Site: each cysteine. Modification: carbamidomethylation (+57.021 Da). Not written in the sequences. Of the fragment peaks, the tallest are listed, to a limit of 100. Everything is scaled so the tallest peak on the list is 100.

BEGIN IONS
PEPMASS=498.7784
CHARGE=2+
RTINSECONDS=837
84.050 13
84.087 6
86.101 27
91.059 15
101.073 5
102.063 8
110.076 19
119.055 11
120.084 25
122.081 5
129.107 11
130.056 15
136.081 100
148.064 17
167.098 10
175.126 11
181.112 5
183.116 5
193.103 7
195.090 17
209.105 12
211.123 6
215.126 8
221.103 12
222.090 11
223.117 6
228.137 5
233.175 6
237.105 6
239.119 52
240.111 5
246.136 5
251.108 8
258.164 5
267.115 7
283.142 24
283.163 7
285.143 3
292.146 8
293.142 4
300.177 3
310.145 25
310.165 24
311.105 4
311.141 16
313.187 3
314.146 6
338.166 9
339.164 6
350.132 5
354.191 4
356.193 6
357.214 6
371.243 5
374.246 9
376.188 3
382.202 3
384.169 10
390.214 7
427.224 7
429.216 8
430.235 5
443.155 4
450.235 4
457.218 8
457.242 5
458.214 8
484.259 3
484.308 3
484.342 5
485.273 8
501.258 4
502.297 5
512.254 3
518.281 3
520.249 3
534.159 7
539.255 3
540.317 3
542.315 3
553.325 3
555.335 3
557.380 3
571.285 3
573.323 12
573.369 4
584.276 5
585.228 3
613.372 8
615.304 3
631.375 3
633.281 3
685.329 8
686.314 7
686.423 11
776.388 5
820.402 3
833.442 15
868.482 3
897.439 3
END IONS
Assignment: YFLAQNLK
Conf.: outside chance, 30%
Lower-ranked matches: YFIAQNLK [outside chance, 30%]; YFIAQNIK [outside chance, 30%]
The I/L forms fit the peaks equally well.
Assignments, assuming the first: {"y3": 374.246, "y4": 502.297, "y5": 573.323, "y6": 686.423, "b2": 311.141, "y3-NH3": 357.214, "y4-NH3": 485.273, "b7-NH3": 833.442, "a2": 283.142, "Q immonium": 101.073}

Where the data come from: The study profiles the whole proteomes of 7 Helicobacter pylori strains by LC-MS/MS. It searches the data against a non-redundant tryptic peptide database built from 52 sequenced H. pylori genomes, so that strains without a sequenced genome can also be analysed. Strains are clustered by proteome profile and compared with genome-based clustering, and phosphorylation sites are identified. Proteolysis was carried out with trypsin.